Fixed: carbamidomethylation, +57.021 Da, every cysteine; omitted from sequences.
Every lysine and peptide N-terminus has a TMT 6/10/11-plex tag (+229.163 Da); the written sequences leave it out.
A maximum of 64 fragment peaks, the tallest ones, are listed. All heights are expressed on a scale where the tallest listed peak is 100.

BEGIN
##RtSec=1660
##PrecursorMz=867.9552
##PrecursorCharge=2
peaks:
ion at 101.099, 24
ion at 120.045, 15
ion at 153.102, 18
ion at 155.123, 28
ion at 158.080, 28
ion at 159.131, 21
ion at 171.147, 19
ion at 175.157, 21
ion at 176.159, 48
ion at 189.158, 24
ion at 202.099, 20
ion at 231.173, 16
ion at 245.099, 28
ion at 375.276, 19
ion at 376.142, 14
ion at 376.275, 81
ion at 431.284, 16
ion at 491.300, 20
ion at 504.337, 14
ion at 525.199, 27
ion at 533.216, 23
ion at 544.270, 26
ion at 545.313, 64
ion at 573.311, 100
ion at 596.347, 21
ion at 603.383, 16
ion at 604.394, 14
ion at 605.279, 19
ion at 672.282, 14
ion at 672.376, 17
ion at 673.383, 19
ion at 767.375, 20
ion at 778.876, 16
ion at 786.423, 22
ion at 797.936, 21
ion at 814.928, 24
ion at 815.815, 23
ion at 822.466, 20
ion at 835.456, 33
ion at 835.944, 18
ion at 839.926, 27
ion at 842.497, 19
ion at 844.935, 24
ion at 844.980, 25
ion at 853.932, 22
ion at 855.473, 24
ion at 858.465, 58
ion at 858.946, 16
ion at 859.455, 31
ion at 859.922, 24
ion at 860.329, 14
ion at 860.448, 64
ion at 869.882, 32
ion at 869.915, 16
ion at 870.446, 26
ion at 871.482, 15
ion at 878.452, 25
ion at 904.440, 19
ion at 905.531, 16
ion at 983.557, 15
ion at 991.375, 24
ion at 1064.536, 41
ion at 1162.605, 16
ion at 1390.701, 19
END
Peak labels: y1 at 376.275 | y2 at 491.300 | a3 at 545.313 | b3 at 573.311 | y3 at 604.394 | b4 at 672.376 | b5 at 786.423 | parent-H2O^2 at 858.946 | parent-NH3^2 at 859.455 | y5-H2O at 860.448 | y5 at 878.452 | y8 at 1162.605 | y10 at 1390.701
Proposed sequence: DEVVNACNLDK
Estimated probability: 99%
Modified residues: only the fixed ones
Theoretical neutral mass: 1733.9024 Da
Precursor error: -3.8 ppm
Intensity explained: 30%
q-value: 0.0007
Precursor neutral mass: 1733.896 Da
Residues whose order the peaks leave open: E2-V3, C7-N8

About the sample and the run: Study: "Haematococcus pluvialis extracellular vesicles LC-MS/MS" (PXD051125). Recorded for this sample: organism: Haematococcus pluvialis; material: extracellular vesicles from culture medium; treatment: high light (350 µmol/m2/s) and sodium acetate (45 mM) stress; extract: exosome protein extraction kit, tryptic peptides; method: TMT labelling, HPLC fractionation, LC-MS/MS. The peptides result from digestion with trypsin.